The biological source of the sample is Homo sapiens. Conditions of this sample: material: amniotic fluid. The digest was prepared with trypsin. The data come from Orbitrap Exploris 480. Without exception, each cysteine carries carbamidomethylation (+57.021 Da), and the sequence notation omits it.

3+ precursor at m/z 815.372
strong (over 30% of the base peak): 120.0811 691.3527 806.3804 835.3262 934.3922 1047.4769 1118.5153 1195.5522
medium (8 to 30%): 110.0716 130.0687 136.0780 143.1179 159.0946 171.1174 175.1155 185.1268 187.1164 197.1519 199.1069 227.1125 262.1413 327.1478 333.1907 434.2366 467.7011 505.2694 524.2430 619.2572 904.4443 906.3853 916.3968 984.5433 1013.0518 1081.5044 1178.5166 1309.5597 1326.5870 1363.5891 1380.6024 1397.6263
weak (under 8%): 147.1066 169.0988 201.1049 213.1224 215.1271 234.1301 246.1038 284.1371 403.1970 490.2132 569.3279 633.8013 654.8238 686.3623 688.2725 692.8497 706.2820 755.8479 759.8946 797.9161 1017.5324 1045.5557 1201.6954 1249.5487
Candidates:
* (+26)-HYYESEVLAMNFQDWATASR: 0.70
* anything else: 0.30
Precursor neutral mass: 2443.094 Da
Assignments: 110.0716 imm. H, 120.0811 imm. F, 136.0780 imm. Y, 159.0946 imm. W, 175.1155 y1, 185.1268 internal LA, 327.1478 b2, 333.1907 y3, 434.2366 y4, 467.7011 b7^2+, 490.2132 b3, 505.2694 y5, 524.2430 b8^2+, 619.2572 b4, 688.2725 b5-H2O, 691.3527 y6, 706.2820 b5, 755.8479 b12^2+, 806.3804 y7, 835.3262 b6, 916.3968 b7-H2O, 934.3922 b7, 1047.4769 b8, 1081.5044 y9, 1118.5153 b9, 1178.5166 y10-NH3, 1195.5522 y10, 1249.5487 b10, 1309.5597 y11-NH3, 1326.5870 y11, 1363.5891 b11, 1380.6024 y12-NH3, 1397.6263 y12